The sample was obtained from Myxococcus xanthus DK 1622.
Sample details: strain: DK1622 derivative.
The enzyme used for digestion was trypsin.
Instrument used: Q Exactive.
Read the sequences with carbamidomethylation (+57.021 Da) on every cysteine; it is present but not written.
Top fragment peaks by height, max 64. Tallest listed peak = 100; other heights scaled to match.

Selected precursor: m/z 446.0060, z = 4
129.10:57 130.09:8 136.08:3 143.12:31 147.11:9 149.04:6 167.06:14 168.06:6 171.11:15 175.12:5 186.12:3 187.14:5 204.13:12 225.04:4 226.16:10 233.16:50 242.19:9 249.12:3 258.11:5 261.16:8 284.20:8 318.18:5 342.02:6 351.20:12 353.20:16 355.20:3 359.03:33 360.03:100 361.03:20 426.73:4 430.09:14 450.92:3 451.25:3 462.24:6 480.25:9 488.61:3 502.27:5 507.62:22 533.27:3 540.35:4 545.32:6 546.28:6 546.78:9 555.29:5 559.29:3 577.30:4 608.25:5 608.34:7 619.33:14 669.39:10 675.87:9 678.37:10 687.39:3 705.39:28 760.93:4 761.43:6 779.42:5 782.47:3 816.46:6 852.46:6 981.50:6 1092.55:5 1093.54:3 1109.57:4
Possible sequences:
1. FLGLLKQEFPKEFGK [0.50]
2. FLGILKQEFPKEFGK [0.50]
Peak identities, assuming the first: 129.10: y1-H2O | 130.09: y1-NH3 | 147.11: y1 | 186.12: y2-H2O | 204.13: y2 | 233.16: a2 | 261.16: b2 | 284.20: LGL internal | 318.18: b3 | 351.20: y3 | 353.20: y6(2+) | 355.20: PKE internal | 426.73: y7(2+) | 450.92: y11(3+) | 451.25: y11(3+) M+1 | 462.24: y4-H2O | 480.25: y4 | 488.61: y12(3+) | 507.62: y13(3+) | 533.27: KQEF internal | 545.32: y14(3+) | 546.28: y9-H2O(2+) | 546.78: y9-NH3(2+) | 555.29: y9(2+) | 559.29: PKEFG internal | 608.34: y5 | 619.33: y10(2+) | 675.87: y11(2+) | 687.39: y6-H2O | 705.39: y6 | 760.93: y13(2+) | 761.43: y13(2+) M+1 | 852.46: y7 | 981.50: y8 | 1109.57: y9